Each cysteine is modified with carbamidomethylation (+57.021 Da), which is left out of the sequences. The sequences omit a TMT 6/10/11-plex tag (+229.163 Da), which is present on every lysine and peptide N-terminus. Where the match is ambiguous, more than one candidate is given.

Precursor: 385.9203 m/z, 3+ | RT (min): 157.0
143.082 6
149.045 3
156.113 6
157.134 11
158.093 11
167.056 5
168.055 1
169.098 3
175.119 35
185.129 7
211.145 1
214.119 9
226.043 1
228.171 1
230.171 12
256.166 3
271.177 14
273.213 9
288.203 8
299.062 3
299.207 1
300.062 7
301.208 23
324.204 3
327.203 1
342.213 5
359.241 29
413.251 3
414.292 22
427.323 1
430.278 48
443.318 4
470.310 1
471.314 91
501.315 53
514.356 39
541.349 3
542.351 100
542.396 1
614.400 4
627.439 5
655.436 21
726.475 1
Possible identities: {"ALGALAAALR": 0.99}
Precursor mass error: +4.5 ppm; Share of listed intensity explained: 93%; Protein: 2'-5'-oligoadenylate synthase 3 (OAS3, Q9Y6K5); Position in protein: 32-41; Protein's organism: Homo sapiens; Precursor neutral mass: 1154.739 Da; Residues the ladder does not order: none
Annotated peaks:
175.119,y(1) +R
288.203,y(2) +L
359.241,y(3) +A
430.278,y(4) +A
501.315,y(5) +A
614.400,y(6) +L
301.208,b(1) +A
414.292,b(2) +L
471.314,b(3) +G
542.351,b(4) +A
655.436,b(5) +L
726.475,b(6) +A
158.093,y(1)-NH3
271.177,y(2)-NH3
342.213,y(3)-NH3
413.251,y(4)-NH3
273.213,a(1)
443.318,a(3)
514.356,a(4)
627.439,a(5)
143.082,internal-AA
157.134,internal-AL-CO
185.129,internal-AL
214.119,internal-AAA
256.166,internal-ALA
327.203,internal-ALAA
230.171,tag ion

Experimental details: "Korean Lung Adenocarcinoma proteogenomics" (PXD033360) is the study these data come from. Species sampled: Homo sapiens. Proteolysis: trypsin. Instrument used: Q Exactive. Fragmentation used: HCD.